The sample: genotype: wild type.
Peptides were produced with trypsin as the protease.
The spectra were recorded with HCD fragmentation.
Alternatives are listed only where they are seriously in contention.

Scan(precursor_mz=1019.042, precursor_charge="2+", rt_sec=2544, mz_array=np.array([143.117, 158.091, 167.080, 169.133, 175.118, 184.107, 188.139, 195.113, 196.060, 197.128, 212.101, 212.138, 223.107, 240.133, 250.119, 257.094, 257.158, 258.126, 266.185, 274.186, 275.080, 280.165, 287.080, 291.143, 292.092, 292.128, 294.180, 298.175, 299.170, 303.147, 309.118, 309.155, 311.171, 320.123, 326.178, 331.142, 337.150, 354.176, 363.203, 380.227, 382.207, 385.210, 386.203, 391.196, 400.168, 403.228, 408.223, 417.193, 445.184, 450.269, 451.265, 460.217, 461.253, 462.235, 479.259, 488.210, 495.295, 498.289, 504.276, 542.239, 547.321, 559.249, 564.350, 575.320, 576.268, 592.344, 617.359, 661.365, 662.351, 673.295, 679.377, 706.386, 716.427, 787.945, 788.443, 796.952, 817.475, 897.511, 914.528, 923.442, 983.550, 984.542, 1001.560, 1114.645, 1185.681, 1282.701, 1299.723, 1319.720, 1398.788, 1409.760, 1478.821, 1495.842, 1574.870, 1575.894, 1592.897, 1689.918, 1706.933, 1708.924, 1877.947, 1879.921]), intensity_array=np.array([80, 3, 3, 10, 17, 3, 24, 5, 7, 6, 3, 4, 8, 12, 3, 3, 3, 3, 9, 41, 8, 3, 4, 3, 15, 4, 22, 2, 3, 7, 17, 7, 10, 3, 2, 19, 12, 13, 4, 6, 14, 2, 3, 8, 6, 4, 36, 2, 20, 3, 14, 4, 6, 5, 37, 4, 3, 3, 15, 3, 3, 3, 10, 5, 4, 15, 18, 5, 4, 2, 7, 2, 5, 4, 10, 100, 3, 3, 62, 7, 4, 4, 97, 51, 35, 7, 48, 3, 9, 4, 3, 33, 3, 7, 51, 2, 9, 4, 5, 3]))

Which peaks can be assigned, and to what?
y1+ 175.12; y2+ 274.19; y3+ 403.23; y4+ 504.28; y5+ 617.36; y6+ 716.43; y7+ 817.48; y8+ 914.53; y9+ 1001.56; y10+ 1114.65; y11+ 1185.68; y12+ 1299.72; y13+ 1398.79; y14+ 1495.84; y15+ 1592.90; y15++ 796.95; y16+ 1706.93; b2+ 331.14; b3+ 445.18; b4+ 542.24; b8+ 923.44; y1-NH3+ 158.09; y2-NH3+ 257.16; y3-NH3+ 386.20; y9-H2O+ 983.55; y9-NH3+ 984.54; y12-NH3+ 1282.70; y14-NH3+ 1478.82; y15-H2O++ 787.95; y15-NH3++ 788.44; y16-NH3+ 1689.92; a1+ 143.12; a2+ 303.15; a3+ 417.19; internal-PV-CO 169.13; internal-NP-CO 184.11; internal-PP 195.11; internal-PV 197.13; internal-NP 212.10; internal-C(cam)N 275.08; internal-ISP-H2O 280.17; internal-PPV 294.18; internal-ISP 298.18; internal-NAI 299.17; internal-NPP 309.16; internal-PVN 311.17; internal-PVNA 382.21; internal-NPPV 408.22; internal-PPVNA 479.26; internal-PPVNAI 592.34

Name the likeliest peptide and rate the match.
(cam)-LC(cam)NPPVNAISPTVITEVR - 0.90